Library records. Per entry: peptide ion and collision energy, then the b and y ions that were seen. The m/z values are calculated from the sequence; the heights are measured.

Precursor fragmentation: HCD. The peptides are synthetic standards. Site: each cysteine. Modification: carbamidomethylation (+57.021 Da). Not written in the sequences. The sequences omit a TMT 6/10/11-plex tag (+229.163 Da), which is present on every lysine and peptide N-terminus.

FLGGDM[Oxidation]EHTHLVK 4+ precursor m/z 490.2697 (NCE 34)
238.176 1 [y2++]
294.718 2 [y3++]
321.869 3 [y6+++]
363.247 6 [y4++]
376.276 100 [y1]
377.239 38 [b1]
413.771 6 [y5++]
413.895 4 [y8+++]
452.238 3 [y9+++]
457.550 6 [b10+++]
471.245 4 [y10+++]
475.344 94 [y2]
482.301 11 [y6++]
490.323 11 [b2]
495.245 1 [b11+++]
546.822 9 [y7++]
547.344 19 [b3]
566.768 8 [b8++]
588.428 19 [y3]
604.366 14 [b4]
617.292 12 [b9++]
620.339 5 [y8++]
685.822 20 [b10++]
706.364 3 [y10++]
719.393 28 [b5]
725.487 7 [y4]
734.874 4 [y11++]
742.364 3 [b11++]
826.535 2 [y5]
866.428 1 [b6]
995.471 2 [b7]

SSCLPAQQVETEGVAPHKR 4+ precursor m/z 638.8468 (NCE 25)
419.266 4 [y5++]
497.311 13 [y7++]
561.833 9 [y8++]
564.265 13 [b3]
612.357 22 [y9++]
626.013 13 [y15+++]
676.878 57 [y10++]
677.349 100 [b4]
726.412 35 [y11++]
790.441 26 [y12++]
845.439 17 [b6]
854.471 9 [y13++]
938.516 4 [y15++]
973.497 9 [b7]

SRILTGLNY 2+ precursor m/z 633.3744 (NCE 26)
182.081 9 [y1]
296.124 17 [y2]
350.239 3 [b4++]
400.763 5 [b5++]
409.208 1 [y3]
429.274 5 [b6++]
473.303 3 [b2]
485.816 17 [b7++]
542.837 100 [b8++]
567.277 3 [y5]
586.387 2 [b3]
680.361 2 [y6]
699.471 7 [b4]
800.519 4 [b5]
857.541 6 [b6]
949.547 2 [y8]
970.625 23 [b7]
1084.668 8 [b8]

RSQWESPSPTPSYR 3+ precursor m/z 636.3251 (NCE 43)
175.119 86 [y1]
193.639 9 [b1++]
237.155 13 [b2++]
261.637 9 [y4++]
301.185 28 [b3++]
338.182 13 [y2]
360.687 5 [y6++]
386.271 16 [b1]
394.224 18 [b4++]
425.214 16 [y3]
458.746 83 [b5++]
473.303 19 [b2]
502.262 48 [b6++]
522.267 100 [y4]
550.788 13 [b7++]
594.304 43 [b8++]
601.362 18 [b3]
623.315 21 [y5]
642.830 2 [b9++]
693.354 6 [b10++]
720.367 78 [y6]
787.441 11 [b4]
807.400 36 [y7]
904.452 42 [y8]
916.484 20 [b5]
991.484 18 [y9]
1003.516 11 [b6]
1120.527 3 [y10]
1187.601 4 [b8]

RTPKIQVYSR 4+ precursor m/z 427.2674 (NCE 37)
175.119 85 [y1]
193.639 28 [b1++]
244.163 13 [b2++]
262.151 38 [y2]
314.548 18 [b4+++]
352.243 14 [b5+++]
394.929 48 [b6+++]
425.214 100 [y3]
427.952 12 [b7+++]
511.317 24 [b9+++]
524.283 88 [y4]
527.860 12 [b5++]
561.845 14 [y7++]
584.372 37 [b3]
591.890 19 [b6++]
610.372 17 [y8++]
652.341 56 [y5]
660.896 10 [y9++]
765.425 15 [y6]